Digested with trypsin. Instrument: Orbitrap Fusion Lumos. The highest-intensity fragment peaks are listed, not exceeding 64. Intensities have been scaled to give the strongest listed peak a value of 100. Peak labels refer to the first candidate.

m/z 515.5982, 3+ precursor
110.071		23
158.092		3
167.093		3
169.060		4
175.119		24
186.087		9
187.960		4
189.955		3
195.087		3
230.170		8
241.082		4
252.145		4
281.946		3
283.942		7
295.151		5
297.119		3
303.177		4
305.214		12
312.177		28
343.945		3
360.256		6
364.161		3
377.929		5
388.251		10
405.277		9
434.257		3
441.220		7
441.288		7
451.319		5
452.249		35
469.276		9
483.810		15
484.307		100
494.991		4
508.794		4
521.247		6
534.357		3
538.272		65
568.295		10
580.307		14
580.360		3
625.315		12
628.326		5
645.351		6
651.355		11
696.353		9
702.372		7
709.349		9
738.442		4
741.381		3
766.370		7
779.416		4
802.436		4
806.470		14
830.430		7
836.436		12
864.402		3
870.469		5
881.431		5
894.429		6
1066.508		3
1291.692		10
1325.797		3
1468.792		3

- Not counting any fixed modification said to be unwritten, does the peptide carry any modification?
  Yes, it has a TMTpro tag on the N-terminus and oxidation on M1.

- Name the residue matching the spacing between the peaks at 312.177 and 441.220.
  A gap of 129.043 fits glutamate (E), residue mass 129.043.

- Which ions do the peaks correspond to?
  175.119 y1 +R | 312.177 y2 +H | 441.220 y3 +E | 538.272 y4 +P | 651.355 y5 +L | 779.416 y6 +Q | 836.436 y7 +G | 452.249 b1 +[+304.2071]-M[+15.9949] | 580.307 b2 +Q | 709.349 b3 +E | 766.370 b4 +G | 894.429 b5 +Q | 158.092 y1-NH3 | 295.151 y2-NH3 | 521.247 y4-NH3 | 645.351 b3-CH4SO | 702.372 b4-CH4SO | 830.430 b5-CH4SO | 186.087 int(GQ) | 364.161 int(PEH) | 110.071 immonium H | 305.214 whole tag

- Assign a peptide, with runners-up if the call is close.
  [+304.2071]-M[+15.9949]QEGQLPEHR - very strong, 99%

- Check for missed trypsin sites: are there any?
  No site was missed.

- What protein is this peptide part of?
  Periplakin (Ppl, Q9R269), residues 59 to 68.

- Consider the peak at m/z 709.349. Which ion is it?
  m/z 709.349 represents b3, namely the first 3 residues (MQE), charge 1+.

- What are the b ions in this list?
  b1, b2, b3, b4 and b5.